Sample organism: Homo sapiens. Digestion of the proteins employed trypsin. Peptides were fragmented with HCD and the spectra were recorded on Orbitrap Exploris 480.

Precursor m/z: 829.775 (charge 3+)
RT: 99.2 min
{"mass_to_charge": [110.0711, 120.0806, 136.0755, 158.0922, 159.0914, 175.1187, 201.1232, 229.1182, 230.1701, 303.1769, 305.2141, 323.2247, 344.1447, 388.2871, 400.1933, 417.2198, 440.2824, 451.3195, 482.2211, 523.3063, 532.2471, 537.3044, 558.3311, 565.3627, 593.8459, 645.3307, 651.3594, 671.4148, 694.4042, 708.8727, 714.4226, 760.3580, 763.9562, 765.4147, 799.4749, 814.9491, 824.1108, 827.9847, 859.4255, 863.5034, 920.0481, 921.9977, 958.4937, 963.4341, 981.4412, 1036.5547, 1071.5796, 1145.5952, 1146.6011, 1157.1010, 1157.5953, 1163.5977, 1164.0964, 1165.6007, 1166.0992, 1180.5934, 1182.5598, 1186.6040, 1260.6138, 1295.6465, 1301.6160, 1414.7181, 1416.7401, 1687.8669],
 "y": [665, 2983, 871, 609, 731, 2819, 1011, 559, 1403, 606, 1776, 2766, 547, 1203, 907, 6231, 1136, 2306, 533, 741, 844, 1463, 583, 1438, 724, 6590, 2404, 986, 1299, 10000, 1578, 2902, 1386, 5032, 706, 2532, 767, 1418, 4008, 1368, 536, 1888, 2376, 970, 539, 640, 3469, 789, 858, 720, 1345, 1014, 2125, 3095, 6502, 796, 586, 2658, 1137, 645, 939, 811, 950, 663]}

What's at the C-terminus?
It is arginine (R).

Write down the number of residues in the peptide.
18 residues in total.

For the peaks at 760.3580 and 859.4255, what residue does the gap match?
The peaks are 99.0675 apart, matching valine (V) with residue mass 99.0684.

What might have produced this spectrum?
  (+304.21)-NRLQQELDDLVVDLDNQR (prob. 99%)

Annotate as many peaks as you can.
y(1)-NH3 = 158.0922, y(1) = 175.1187, int. LD-CO = 201.1232, int. LD = 229.1182, y(2) = 303.1769, cleaved tag = 305.2141, int. LDD = 344.1447, y(3)-NH3 = 400.1933, y(3) = 417.2198, y(4) = 532.2471, b(6)++ = 537.3044, b(2)-NH3 = 558.3311, b(7)++ = 593.8459, y(5) = 645.3307, b(8)++ = 651.3594, b(3)-NH3 = 671.4148, b(9)++ = 708.8727, y(6) = 760.3580, b(10)++ = 765.4147, b(4)-NH3 = 799.4749, b(11)++ = 814.9491, y(7) = 859.4255, b(13)++ = 921.9977, y(8) = 958.4937, y(9) = 1071.5796, b(17)++ = 1157.1010, b(17)++ iso1 = 1157.5953, y(10) = 1186.6040, y(12) = 1414.7181, b(9) = 1416.7401

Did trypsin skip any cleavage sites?
The number of missed sites is 1: after R2.